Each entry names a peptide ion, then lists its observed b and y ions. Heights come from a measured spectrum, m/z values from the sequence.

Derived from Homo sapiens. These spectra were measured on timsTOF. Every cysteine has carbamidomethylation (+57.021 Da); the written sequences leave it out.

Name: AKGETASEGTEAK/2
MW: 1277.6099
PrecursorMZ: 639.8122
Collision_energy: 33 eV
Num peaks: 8
487.251 962 b5
505.262 146 y5
721.336 731 y7
792.373 244 y8
893.421 999 y9
1022.464 378 y10
1061.475 585 b11
1079.485 634 y11

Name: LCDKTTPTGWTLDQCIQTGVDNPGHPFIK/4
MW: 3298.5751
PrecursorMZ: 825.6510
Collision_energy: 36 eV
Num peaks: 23
260.197 419 y2
274.122 580 b2
504.318 224 y4
631.298 718 b11^2+
687.840 195 b12^2+
705.362 551 y13^2+
719.339 247 b6
745.353 545 b13^2+
761.904 999 y14^2+
795.451 586 y7
905.949 413 y16^2+
909.494 218 y8
917.440 459 b8
963.462 482 y17^2+
974.461 425 b9
1020.004 316 y18^2+
1024.521 270 y9
1070.528 109 y19^2+
1089.004 655 b19^2+
1160.541 69 b10
1163.568 264 y20^2+
1192.079 276 y21^2+
1281.659 178 y12

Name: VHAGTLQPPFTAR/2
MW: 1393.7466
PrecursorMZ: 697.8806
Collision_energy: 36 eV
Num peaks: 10
347.204 999 y3
365.193 894 b4
579.325 285 b6
688.378 695 y6
707.383 504 b7
816.436 733 y7
929.520 352 y8
1030.568 181 y9
1087.589 190 y10
1158.627 590 y11

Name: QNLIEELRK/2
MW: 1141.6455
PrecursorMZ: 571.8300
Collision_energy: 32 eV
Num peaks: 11
243.109 230 b2
303.214 169 y2
356.193 548 b3
416.298 475 y3
469.277 379 b4
545.341 379 y4
598.320 226 b5
674.383 697 y5
787.467 999 y6
900.551 270 y7
1014.594 278 y8

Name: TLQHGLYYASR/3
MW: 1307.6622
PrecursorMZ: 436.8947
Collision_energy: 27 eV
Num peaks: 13
262.151 435 y2
333.188 614 y3
407.216 635 b7^2+
483.743 714 y8^2+
496.251 657 y4
524.267 692 b9^2+
537.278 528 b5
650.362 385 b6
659.315 999 y5
772.399 464 y6
813.425 585 b7
829.420 457 y7
966.479 492 y8

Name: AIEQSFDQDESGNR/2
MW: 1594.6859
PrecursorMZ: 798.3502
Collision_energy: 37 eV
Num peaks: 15
314.171 403 b3
346.183 999 y3
433.215 386 y4
529.262 403 b5
562.258 310 y5
676.330 543 b6
677.285 350 y6
805.344 275 y7
919.416 275 b8
920.370 637 y8
1067.439 245 y9
1154.471 280 y10
1250.517 333 b11
1282.529 275 y11
1411.572 438 y12

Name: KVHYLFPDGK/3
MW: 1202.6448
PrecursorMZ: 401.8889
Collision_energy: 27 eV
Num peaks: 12
204.134 623 y2
282.145 719 y5^2+
319.161 408 y3
365.230 975 b3
416.214 991 y4
528.293 384 b4
529.277 679 b9^2+
563.282 431 y5
641.377 743 b5
676.366 320 y6
788.445 999 b6
839.430 384 y7

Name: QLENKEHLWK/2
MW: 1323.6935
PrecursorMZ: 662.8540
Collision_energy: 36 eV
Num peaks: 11
242.150 999 b2
333.192 637 y2
446.276 170 y3
485.235 762 b4
613.330 407 b5
712.378 762 y5
742.373 244 b6
879.432 192 b7
954.516 355 y7
992.516 318 b8
1083.558 607 y8

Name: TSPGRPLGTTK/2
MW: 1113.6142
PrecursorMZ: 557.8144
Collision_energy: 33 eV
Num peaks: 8
596.315 302 b6
766.421 462 b8
772.468 554 y7
829.489 680 y8
867.468 395 b9
926.542 999 y9
968.516 319 b10
1013.574 84 y10

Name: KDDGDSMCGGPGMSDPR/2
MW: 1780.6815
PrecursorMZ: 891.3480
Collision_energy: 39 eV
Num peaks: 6
272.172 340 y2
531.205 999 b5
662.293 505 y6
909.308 220 b8
1177.425 746 b12
1510.524 637 b15

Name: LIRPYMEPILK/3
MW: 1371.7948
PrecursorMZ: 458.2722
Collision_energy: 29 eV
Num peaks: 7
260.197 467 y2
383.277 81 b3
470.334 644 y4
630.363 693 y10^2+
643.393 999 b5
774.433 451 b6
1000.528 201 b8

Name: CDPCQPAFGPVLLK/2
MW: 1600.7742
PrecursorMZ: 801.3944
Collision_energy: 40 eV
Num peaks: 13
276.065 358 b2
373.118 239 b3
472.349 999 y4
533.148 266 b4
569.402 147 y5
626.424 820 y6
661.207 358 b5
773.492 375 y7
844.529 250 y8
941.582 353 y9
1033.387 255 b9
1069.641 49 y10
1229.671 190 y11